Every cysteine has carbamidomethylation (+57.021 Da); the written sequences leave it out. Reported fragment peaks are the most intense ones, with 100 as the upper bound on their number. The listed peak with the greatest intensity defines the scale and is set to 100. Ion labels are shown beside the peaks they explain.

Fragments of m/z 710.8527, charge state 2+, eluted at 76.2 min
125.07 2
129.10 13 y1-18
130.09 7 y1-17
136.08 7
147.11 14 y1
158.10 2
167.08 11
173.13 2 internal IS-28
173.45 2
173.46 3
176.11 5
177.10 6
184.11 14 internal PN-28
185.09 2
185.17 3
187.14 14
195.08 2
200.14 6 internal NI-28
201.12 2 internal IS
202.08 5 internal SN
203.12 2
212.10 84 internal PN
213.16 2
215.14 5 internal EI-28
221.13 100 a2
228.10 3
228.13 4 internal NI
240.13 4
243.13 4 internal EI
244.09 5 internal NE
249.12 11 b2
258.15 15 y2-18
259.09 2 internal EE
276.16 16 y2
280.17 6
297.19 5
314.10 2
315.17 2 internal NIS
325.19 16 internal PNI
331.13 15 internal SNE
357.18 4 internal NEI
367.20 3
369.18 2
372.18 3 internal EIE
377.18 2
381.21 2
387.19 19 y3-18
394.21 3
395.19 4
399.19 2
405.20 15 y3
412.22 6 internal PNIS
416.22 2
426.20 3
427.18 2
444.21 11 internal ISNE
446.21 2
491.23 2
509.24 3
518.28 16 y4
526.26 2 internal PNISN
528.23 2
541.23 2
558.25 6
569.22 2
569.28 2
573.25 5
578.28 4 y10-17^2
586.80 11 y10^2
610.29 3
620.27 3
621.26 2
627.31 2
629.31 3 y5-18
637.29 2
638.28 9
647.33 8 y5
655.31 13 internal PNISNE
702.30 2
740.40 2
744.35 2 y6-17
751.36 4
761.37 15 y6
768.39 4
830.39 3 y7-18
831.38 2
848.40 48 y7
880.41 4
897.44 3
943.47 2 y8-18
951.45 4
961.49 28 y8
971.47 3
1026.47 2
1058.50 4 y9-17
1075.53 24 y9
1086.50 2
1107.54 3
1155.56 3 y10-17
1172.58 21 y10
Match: TFPNISNEIEEK (99%)
Mods: none | Chemical formula: C62H97N15O23 | Theoretical neutral mass: 1419.6882 Da | Mass error: +1.9 ppm | Organism: Fusobacterium nucleatum | Neutral mass: 1419.691 Da

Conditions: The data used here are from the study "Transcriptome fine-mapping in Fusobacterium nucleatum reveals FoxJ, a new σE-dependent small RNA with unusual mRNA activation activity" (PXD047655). In terms of species, the sample is from Fusobacterium nucleatum subsp. nucleatum ATCC 23726. Experimental condition: strain: ATCC 23726; material: cells; genome: NZ_CP028109.1. The protease here was trypsin. How were the spectra acquired? On Orbitrap Fusion, using HCD.